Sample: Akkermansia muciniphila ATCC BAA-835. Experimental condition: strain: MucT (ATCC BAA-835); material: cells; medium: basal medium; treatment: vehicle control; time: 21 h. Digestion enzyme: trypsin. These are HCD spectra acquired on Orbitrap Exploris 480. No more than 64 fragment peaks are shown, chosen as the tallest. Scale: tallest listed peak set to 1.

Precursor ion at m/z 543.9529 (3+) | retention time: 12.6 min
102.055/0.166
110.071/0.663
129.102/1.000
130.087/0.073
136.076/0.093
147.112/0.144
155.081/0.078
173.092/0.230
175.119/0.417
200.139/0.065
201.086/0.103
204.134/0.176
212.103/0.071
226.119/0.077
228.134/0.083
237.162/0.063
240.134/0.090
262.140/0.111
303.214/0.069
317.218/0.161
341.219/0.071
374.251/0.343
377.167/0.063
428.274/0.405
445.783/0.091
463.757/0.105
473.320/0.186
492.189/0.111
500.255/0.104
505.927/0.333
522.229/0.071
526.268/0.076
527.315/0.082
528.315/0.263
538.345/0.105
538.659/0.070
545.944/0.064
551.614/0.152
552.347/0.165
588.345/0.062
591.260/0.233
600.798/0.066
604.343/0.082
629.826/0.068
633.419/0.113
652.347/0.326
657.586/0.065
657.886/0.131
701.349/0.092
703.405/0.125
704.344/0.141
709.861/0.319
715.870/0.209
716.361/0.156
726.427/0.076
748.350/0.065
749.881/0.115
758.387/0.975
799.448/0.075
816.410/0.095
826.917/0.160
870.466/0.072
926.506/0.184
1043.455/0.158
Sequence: AKGRVVDAEIVDDDK (very likely, 90%)
Bonds covered: 8 of 14
Protein's organism: Akkermansia muciniphila
Measured neutral mass: 1628.837 Da
Fragment assignments:
129.10: y1-18
591.26: y5
715.87: y13^2+
926.51: b9
102.06: imm E
147.11: y1
704.34: y6
262.14: y2
492.19: y4
463.76: b9^2+
240.13: b3-17
726.43: b7
130.09: y1-17
200.14: b2
377.17: y3
Further peaks fit a co-eluting peptide: IIRHLKENVPNIGK, 3+, precursor 544.33. Ions: y2 204.13, y3 317.22, y5 528.32, b5 633.42, y8 870.47